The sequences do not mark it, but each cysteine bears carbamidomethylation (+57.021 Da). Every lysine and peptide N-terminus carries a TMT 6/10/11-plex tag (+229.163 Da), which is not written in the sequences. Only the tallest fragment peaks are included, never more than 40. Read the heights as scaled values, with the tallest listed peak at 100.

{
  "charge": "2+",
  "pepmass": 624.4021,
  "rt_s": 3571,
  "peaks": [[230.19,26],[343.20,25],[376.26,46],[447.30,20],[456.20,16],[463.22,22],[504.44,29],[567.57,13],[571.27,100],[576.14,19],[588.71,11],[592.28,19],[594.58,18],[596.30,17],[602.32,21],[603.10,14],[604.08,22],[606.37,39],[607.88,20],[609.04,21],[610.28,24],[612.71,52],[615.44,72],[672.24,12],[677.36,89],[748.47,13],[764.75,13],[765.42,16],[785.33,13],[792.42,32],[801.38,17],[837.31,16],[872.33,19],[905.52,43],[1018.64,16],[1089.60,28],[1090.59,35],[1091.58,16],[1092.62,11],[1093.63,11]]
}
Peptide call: LLDTLSK
Confidence: 65%
Other possibilities: ILDTLSK (30%)
Precursor neutral mass: 1246.790 Da
Labelled peaks (top candidate):
- b1, 343.20
- y1, 376.26
- b2, 456.20
- y2, 463.22
- b3, 571.27
- prec-H2O++, 615.44
- b4, 672.24
- y4, 677.36
- b5, 785.33
- y5, 792.42
- b6, 872.33
- y6, 905.52

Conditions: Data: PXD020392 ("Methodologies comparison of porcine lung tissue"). The sample was prepared from Sus scrofa domesticus. The sample: material: lung tissue; tmt mix: control and hydrogen sulfide inhalation lung samples; fraction: fraction 4. Protease used: trypsin. Recorded with CID fragmentation (instrument: Orbitrap Fusion Lumos). Fragment m/z values are accurate only to about 0.5.